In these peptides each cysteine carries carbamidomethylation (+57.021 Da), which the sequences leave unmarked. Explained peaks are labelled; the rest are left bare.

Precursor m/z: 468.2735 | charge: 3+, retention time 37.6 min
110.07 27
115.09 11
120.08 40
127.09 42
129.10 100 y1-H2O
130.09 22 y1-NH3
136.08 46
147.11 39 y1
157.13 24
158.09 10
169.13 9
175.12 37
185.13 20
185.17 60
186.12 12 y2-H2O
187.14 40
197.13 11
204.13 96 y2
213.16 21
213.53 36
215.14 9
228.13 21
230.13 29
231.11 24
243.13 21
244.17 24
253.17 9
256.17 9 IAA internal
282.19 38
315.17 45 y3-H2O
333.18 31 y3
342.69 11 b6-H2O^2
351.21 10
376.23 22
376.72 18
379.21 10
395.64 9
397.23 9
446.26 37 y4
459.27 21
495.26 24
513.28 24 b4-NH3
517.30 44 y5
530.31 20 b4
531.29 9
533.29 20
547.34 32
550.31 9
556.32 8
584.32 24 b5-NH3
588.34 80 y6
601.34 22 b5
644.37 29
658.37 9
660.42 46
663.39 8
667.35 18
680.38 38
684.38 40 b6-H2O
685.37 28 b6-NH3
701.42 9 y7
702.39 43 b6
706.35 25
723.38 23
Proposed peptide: TRTK(carb)ATIAALEGK
Assignment confidence: highly likely
Formula: C59H107N19O20; Mass error: +3.3 ppm; Explained intensity: 42%; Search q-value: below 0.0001; Neutral mass: 1401.799 Da; Residues the ladder does not order: T1-K4

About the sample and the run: The sample material stems from Dreissena polymorpha. The peptides come from proteins digested with trypsin. Acquired on Q Exactive HF.